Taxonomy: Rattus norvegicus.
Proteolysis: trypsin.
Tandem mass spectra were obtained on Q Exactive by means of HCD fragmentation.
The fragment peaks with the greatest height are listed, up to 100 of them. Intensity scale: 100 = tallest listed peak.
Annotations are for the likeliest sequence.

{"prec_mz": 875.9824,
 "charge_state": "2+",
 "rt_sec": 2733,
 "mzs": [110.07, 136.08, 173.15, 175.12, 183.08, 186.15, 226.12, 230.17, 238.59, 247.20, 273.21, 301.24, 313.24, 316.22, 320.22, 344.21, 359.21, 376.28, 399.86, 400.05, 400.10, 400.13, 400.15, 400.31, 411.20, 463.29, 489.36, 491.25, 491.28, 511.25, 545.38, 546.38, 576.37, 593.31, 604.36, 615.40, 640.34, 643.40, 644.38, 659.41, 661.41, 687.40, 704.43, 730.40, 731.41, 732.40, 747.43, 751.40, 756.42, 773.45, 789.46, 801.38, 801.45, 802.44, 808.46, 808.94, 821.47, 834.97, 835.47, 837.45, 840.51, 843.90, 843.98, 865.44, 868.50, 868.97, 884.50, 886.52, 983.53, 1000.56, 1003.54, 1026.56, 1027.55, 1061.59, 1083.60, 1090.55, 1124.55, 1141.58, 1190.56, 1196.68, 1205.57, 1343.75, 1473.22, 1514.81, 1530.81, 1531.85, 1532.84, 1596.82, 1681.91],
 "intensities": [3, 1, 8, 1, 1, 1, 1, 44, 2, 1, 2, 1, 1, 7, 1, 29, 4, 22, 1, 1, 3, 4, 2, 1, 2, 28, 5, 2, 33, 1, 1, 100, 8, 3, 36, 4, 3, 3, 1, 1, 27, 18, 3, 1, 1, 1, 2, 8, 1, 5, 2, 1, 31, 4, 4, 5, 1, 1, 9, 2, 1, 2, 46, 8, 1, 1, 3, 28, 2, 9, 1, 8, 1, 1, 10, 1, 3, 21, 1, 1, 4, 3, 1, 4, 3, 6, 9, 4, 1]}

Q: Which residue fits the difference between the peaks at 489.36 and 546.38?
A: The peaks are 57.02 apart, matching glycine (G) with residue mass 57.02.

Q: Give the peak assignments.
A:
* 226.12 = PQ internal
* 230.17 = whole tag
* 316.22 = a1
* 344.21 = b1
* 376.28 = y1
* 463.29 = a2
* 489.36 = y2
* 491.28 = b2
* 511.25 = PQN[Deamidated]GL internal
* 546.38 = y3
* 576.37 = a3
* 604.36 = b3
* 643.40 = y4-18
* 644.38 = y4-17
* 661.41 = y4
* 687.40 = b4-64
* 751.40 = b4
* 789.46 = y5
* 801.45 = b5-64
* 837.45 = a5
* 843.98 = p-64^2
* 865.44 = b5
* 886.52 = y6
* 983.53 = y7-17
* 1000.56 = y7
* 1026.56 = b7-64
* 1083.60 = y8-64
* 1090.55 = b7
* 1141.58 = b8-64
* 1196.68 = y9-64
* 1205.57 = b8
* 1343.75 = y10-64

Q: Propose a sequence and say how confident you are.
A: [TMT6plex]-NFLM[Oxidation]NPQN[Deamidated]GLK[TMT6plex]
How sure: high